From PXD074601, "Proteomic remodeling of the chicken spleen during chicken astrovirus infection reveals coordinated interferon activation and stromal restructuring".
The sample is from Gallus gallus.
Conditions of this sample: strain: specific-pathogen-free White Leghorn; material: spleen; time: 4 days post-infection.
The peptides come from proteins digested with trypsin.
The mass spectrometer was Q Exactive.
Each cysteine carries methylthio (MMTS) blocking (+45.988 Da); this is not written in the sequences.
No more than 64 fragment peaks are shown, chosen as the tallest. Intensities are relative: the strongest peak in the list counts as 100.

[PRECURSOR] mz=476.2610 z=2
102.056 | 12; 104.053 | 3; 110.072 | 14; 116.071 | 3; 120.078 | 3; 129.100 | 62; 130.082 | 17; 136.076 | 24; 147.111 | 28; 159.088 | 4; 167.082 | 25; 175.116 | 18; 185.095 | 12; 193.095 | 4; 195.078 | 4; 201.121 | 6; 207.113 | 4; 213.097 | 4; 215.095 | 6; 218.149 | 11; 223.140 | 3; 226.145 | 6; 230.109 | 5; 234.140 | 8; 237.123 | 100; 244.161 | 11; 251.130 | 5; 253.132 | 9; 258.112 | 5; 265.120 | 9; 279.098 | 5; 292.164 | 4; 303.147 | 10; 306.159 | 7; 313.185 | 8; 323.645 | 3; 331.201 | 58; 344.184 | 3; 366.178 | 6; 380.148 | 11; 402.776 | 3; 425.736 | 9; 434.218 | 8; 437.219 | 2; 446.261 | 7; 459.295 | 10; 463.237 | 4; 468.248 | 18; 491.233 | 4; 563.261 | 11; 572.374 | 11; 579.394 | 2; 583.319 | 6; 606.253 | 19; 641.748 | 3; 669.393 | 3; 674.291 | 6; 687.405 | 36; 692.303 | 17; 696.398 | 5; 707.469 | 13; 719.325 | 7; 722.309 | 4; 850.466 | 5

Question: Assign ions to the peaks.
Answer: 136.076 = immonium Y; 147.111 = y1+; 237.123 = a2+; 265.120 = b2+; 279.098 = int. YD; 313.185 = y3-H2O+; 331.201 = y3+; 380.148 = b3+; 425.736 = y7++; 459.295 = y4+; 572.374 = y5+; 669.393 = y6-H2O+; 687.405 = y6+; 850.466 = y7+

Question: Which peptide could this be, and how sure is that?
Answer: TYDIKPSK
Reliability: confident